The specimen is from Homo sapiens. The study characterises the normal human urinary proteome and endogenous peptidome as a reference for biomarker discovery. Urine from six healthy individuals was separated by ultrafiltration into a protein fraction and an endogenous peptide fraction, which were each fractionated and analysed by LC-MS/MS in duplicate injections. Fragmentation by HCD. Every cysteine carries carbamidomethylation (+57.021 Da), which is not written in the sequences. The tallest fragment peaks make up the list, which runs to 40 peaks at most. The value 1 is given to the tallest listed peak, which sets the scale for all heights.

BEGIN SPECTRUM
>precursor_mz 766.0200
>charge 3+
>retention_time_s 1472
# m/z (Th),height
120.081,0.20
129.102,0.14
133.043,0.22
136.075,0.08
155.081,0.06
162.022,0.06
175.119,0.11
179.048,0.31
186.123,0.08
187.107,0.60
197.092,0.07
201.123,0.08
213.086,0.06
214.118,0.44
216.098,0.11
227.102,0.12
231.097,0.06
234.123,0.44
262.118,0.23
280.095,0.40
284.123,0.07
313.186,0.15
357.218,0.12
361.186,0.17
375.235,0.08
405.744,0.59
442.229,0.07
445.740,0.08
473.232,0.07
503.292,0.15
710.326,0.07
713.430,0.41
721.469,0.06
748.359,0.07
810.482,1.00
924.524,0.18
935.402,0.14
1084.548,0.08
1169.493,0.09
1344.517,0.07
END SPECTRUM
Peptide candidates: {"VNVEDQDEGPECNPPIQTVR": "99%"}
Modifications: only the fixed ones | Molecular formula: C94H150N28O37S | Monoisotopic mass: 2295.0437 Da | Explained intensity: 54% | Neutral mass: 2295.038 Da | Order not fixed by the main ion series: V1-N2, D5-E11, P15-I16, T18-V19
Peak annotations:
y1	175.119
y3	375.235
y4	503.292
y6	713.430
y6++	357.218
y7	810.482
y7++	405.744
y8	924.524
y9	1084.548
b2	214.118
b3	313.186
b4	442.229
b2-NH3	197.092
a2	186.123
internal GP	155.081
internal TV	201.123
internal PE	227.102
internal EGP	284.123
immonium C(cam)	133.043